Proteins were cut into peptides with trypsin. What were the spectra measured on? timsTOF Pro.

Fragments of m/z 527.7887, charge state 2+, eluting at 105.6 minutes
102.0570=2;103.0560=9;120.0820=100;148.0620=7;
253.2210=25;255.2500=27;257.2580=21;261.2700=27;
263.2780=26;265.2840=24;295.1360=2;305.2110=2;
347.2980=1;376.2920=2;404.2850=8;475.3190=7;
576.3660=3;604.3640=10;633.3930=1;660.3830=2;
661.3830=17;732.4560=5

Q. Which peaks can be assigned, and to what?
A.
- y1+, 148.0620
- b1+, 404.2850
- b2+, 475.3190
- b3+, 604.3640
- b4+, 661.3830
- a1+, 376.2920
- a3+, 576.3660
- a4+, 633.3930
- F immonium, 120.0820

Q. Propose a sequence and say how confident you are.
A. (+304.21)-VAEGVFE
ID confidence: firm
Lower-ranked matches: none found

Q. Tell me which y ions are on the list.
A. y1.

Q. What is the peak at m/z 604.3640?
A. m/z 604.3640 is b3+: the first 3 residues (VAE), charge 1+.

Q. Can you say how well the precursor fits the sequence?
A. Compared with the calculated m/z (527.7906), the error amounts to -3.7 ppm.